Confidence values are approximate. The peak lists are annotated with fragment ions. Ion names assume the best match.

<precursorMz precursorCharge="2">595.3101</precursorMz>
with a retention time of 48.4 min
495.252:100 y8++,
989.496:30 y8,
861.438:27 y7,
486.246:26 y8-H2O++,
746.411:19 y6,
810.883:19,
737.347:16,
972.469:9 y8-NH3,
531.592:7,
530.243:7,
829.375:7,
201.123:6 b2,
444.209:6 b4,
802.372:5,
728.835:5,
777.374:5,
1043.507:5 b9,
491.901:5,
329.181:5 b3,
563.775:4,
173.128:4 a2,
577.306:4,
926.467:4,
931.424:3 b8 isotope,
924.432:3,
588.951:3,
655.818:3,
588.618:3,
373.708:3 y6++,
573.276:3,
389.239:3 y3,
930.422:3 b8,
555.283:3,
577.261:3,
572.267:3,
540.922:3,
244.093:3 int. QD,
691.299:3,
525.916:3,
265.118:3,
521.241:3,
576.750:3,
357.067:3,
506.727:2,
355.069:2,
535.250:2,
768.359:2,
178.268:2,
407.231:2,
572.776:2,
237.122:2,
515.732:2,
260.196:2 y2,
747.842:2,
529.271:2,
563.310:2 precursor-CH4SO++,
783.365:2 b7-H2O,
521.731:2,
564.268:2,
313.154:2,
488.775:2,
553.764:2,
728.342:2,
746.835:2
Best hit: TVQDPLM[Oxidation]ELK (99%)
Modifications: oxidation on M7
Elemental formula: C51H88N12O18S
Theoretical neutral mass: 1188.6060 Da
Precursor error: -0.3 ppm
Intensity explained: 61%
Bonds covered: 6 of 9
Protein: Dystonin (DST, Q03001)
Organism: Homo sapiens
Measured neutral mass: 1188.606 Da
Order not fixed by the main ion series: T1-V2, P5-M7

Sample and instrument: The sample was prepared from Homo sapiens. Conditions of this sample: extract: HLA ligand immunoaffinity purification; method: Orbitrap Fusion Lumos DDA. These peptides were analyzed without prior protease digestion. The spectra were recorded with CID fragmentation.